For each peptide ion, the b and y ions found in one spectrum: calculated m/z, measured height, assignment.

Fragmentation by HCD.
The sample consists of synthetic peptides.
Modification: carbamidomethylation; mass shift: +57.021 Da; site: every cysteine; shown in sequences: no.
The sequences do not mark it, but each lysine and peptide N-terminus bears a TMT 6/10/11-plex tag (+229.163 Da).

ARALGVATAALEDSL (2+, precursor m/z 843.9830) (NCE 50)
132.10 : 40 <y1>
219.13 : 22 <y2>
301.21 : 52 <b1>
434.78 : 100 <b7++>
457.31 : 31 <b2>
485.31 : 78 <b8++>
520.82 : 33 <b9++>
528.35 : 9 <b3>
556.34 : 9 <b10++>
641.43 : 10 <b4>
698.45 : 34 <b5>
797.52 : 33 <b6>
868.56 : 28 <b7>
969.60 : 22 <b8>
1040.64 : 10 <b9>

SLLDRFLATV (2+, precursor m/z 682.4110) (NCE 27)
219.13 : 31 <y2>
290.17 : 6 <y3>
317.20 : 13 <b1>
407.75 : 18 <b5++>
430.29 : 13 <b2>
481.29 : 10 <b6++>
537.83 : 25 <b7++>
543.37 : 10 <b3>
573.35 : 45 <b8++>
623.87 : 100 <b9++>
658.40 : 95 <b4>
706.42 : 80 <y6>
934.54 : 13 <y8>
1047.62 : 9 <y9>
1145.69 : 10 <b8>

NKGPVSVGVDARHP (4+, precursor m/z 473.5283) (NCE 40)
116.07 : 27 <y1>
240.64 : 6 <y4++>
253.13 : 4 <y2>
284.16 : 1 <y8+++>
298.15 : 2 <y5++>
344.21 : 7 <b1>
347.69 : 1 <y6++>
351.24 : 17 <b2++>
376.20 : 2 <y7++>
379.75 : 100 <b3++>
409.23 : 2 <y3>
428.28 : 10 <b4++>
477.81 : 62 <b5++>
480.27 : 28 <y4>
521.33 : 90 <b6++>
546.99 : 7 <b12+++>
570.86 : 9 <b7++>
595.29 : 33 <y5>
599.37 : 26 <b8++>
648.91 : 2 <b9++>
694.36 : 4 <y6>
706.42 : 12 <b10++>
741.94 : 1 <b11++>
751.38 : 21 <y7>
758.49 : 1 <b3>
850.45 : 3 <y8>
937.48 : 3 <y9>
1041.65 : 2 <b6>

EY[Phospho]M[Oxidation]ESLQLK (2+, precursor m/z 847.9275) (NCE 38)
359.21 : 48 <b1>
376.28 : 100 <y1>
489.36 : 54 <y2>
602.24 : 23 <b2>
617.42 : 37 <y3>
730.50 : 20 <y4>
749.28 : 3 <b3>
817.53 : 26 <y5>
878.32 : 5 <b4>
946.58 : 13 <y6>
965.35 : 3 <b5>
1078.44 : 3 <b6>
1206.50 : 6 <b7>
1319.58 : 4 <b8>
1336.64 : 1 <y8>

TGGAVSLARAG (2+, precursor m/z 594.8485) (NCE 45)
147.08 : 12 <y2>
303.18 : 13 <y3>
331.22 : 27 <b1>
374.21 : 15 <y4>
388.24 : 11 <b2>
445.26 : 27 <b3>
487.30 : 10 <y5>
516.30 : 100 <b4>
521.81 : 11 <b9++>
574.33 : 14 <y6>
615.37 : 76 <b5>
673.40 : 11 <y7>
702.40 : 98 <b6>
744.44 : 7 <y8>
801.46 : 10 <y9>
815.48 : 14 <b7>
858.48 : 36 <y10>
886.52 : 15 <b8>

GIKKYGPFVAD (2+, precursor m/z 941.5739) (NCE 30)
287.19 : 2 <b1>
400.28 : 4 <b2>
548.27 : 3 <y5>
605.29 : 4 <y6>
639.43 : 24 <b5++>
667.94 : 29 <b6++>
716.47 : 4 <b7++>
741.94 : 3 <y9++>
757.53 : 5 <b3>
790.00 : 61 <b8++>
798.48 : 4 <y10++>
839.54 : 100 <b9++>
875.06 : 78 <b10++>
1114.79 : 5 <b4>
1125.61 : 3 <y8>
1277.85 : 5 <b5>
1334.88 : 4 <b6>

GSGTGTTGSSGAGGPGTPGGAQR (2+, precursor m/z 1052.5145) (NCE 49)
175.12 : 100 <y1>
287.19 : 67 <b1>
303.18 : 13 <y2>
374.22 : 61 <b2>
431.25 : 56 <b3>
488.26 : 22 <y5>
532.29 : 45 <b4>
585.31 : 80 <y6>
589.31 : 47 <b5>
690.36 : 35 <b6>
791.41 : 18 <b7>
840.43 : 14 <y9>
848.43 : 16 <b8>
897.45 : 6 <y10>
935.46 : 18 <b9>
1022.50 : 12 <b10>
1079.52 : 10 <b11>
1082.53 : 7 <y13>
1150.55 : 7 <b12>
1207.58 : 10 <b13>

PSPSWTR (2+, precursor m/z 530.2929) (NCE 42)
175.12 : 100 <y1>
276.17 : 11 <y2>
323.67 : 5 <y5++>
327.22 : 4 <b1>
414.26 : 47 <b2>
462.25 : 5 <y3>
549.28 : 5 <y4>
598.34 : 72 <b4>
646.33 : 30 <y5>
733.36 : 14 <y6>
784.42 : 21 <b5>

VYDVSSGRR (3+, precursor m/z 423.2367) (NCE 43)
175.12 : 86 <y1>
194.62 : 3 <y3++>
238.14 : 5 <y4++>
281.66 : 13 <y5++>
329.24 : 64 <b1>
331.19 : 39 <y6++>
388.24 : 2 <y3>
388.70 : 2 <y7++>
470.24 : 6 <y8++>
475.27 : 8 <y4>
492.30 : 37 <b2>
547.30 : 3 <b8++>
562.31 : 13 <y5>
607.33 : 100 <b3>
661.37 : 3 <y6>
706.40 : 4 <b4>
776.40 : 2 <y7>
793.43 : 1 <b5>
939.46 : 2 <y8>

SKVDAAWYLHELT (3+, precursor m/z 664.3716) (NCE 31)
120.07 : 4 <y1>
444.78 : 31 <b4++>
480.30 : 4 <b5++>
499.25 : 11 <y4>
515.82 : 18 <b6++>
608.86 : 53 <b7++>
612.34 : 2 <y5>
690.39 : 96 <b8++>
746.93 : 100 <b9++>
815.46 : 5 <b10++>
879.98 : 2 <b11++>

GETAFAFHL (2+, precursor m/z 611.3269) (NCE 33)
269.16 : 93 <y2>
287.19 : 1 <b1>
403.71 : 9 <y7++>
416.23 : 17 <y3>
487.27 : 4 <y4>
517.28 : 5 <b3>
545.78 : 32 <b8++>
588.32 : 26 <b4>
634.33 : 1 <y5>
735.39 : 37 <b5>
806.42 : 100 <b6>
953.49 : 100 <b7>

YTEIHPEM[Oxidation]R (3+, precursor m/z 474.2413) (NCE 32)
175.12 : 5 <y1>
274.63 : 18 <y4++>
322.15 : 8 <y2>
343.16 : 11 <y5++>
393.23 : 5 <b1>
399.70 : 4 <y6++>
437.24 : 23 <b5++>
451.20 : 3 <y3>
494.28 : 8 <b2>
548.25 : 64 <y4>
550.28 : 5 <b7++>
623.32 : 100 <b3>
623.80 : 1 <b8++>
685.31 : 5 <y5>
736.41 : 96 <b4>
873.47 : 9 <b5>

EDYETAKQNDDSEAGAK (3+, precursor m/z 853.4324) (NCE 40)
359.21 : 23 <b1>
376.28 : 47 <y1>
447.31 : 20 <y2>
474.24 : 100 <b2>
504.33 : 42 <y3>
575.37 : 43 <y4>
637.30 : 18 <b3>
648.35 : 18 <b7++>
704.41 : 15 <y5>
712.38 : 12 <b8++>
766.35 : 41 <b4>
769.40 : 8 <b9++>
791.45 : 54 <y6>
810.93 : 8 <y11++>
826.91 : 23 <b10++>
846.45 : 7 <y12++>
867.39 : 22 <b5>
884.43 : 33 <b11++>
896.98 : 12 <y13++>
906.47 : 31 <y7>
938.43 : 17 <b6>
961.50 : 8 <y14++>
992.46 : 13 <b13++>
1021.50 : 11 <y8>
1043.03 : 13 <y15++>
1056.49 : 7 <b15++>
1135.54 : 19 <y9>
1263.60 : 8 <y10>

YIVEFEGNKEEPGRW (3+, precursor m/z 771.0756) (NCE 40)
393.23 : 100 <b1>
506.32 : 59 <b2>
515.27 : 91 <y4>
605.39 : 33 <b3>
644.32 : 17 <y5>
651.34 : 17 <y9++>
734.43 : 48 <b4>
769.93 : 6 <b9++>
789.40 : 9 <y11++>
834.46 : 21 <b10++>
881.50 : 13 <b5>
898.98 : 15 <b11++>
903.45 : 7 <y13++>
960.00 : 10 <y14++>
1010.54 : 11 <b6>